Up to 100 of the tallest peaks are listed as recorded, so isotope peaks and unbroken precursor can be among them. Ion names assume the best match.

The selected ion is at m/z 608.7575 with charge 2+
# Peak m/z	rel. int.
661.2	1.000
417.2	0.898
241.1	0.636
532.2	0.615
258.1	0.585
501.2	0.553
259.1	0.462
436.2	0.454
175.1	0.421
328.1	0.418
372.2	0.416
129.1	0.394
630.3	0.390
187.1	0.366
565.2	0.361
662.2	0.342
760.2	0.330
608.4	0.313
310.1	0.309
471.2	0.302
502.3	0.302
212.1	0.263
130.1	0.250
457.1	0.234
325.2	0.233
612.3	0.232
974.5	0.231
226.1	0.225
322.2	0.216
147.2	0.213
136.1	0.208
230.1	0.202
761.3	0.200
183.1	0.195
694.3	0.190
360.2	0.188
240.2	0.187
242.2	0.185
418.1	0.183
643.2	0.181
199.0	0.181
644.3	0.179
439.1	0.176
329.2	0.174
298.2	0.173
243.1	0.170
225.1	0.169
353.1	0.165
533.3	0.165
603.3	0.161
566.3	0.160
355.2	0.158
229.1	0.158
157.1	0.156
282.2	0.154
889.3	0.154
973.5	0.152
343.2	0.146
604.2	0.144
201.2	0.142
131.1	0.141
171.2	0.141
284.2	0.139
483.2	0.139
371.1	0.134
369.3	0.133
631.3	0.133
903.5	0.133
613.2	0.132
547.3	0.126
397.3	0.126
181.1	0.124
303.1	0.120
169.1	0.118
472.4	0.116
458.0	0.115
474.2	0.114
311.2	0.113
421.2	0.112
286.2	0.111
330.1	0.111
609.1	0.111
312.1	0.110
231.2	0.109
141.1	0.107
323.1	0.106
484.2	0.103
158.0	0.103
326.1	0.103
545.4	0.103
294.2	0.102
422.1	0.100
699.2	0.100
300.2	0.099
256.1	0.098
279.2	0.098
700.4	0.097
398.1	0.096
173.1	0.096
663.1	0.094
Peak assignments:
* 175.1 = y1 +R
* 303.1 = y3 +GA
* 360.2 = y4 +G
* 417.2 = y5 +G
* 532.2 = y6 +D
* 661.2 = y7 +E
* 760.2 = y8 +V
* 889.3 = y9 +E
* 199.0 = b2 +[-17.0265]-QS
* 328.1 = b3 +E
* 457.1 = b4 +E
* 157.1 = y1-H2O
* 229.1 = y2-NH3
* 343.2 = y4-NH3
* 643.2 = y7-H2O
* 310.1 = b3-H2O
* 439.1 = b4-H2O
* 300.2 = a3
* 418.1 = y5 isotope
* 533.3 = y6 isotope
* 662.2 = y7 isotope
* 761.3 = y8 isotope
Call: [-17.0265]-QSEEVEDGGGAR (almost certain, 99%)
Modified residues: ammonia loss on the N-terminus
Formula: C47H73N15O23
Precursor mass error: +0.1 ppm
Explained intensity: 31%
Protein match: Long-chain-fatty-acid--CoA ligase 6 (Acsl6, Q91WC3)
Location: 60-71
Measured neutral mass: 1215.500 Da

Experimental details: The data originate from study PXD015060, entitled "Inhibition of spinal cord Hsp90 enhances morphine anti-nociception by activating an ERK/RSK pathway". Sampled organism(s): Mus musculus. Recorded for this sample: material: spinal cord lysate; extract: SDS-PAGE gel slice, in-gel trypsin digest. Tandem mass spectra were obtained on Orbitrap Fusion Lumos. Fragment m/z values are accurate only to about 0.5.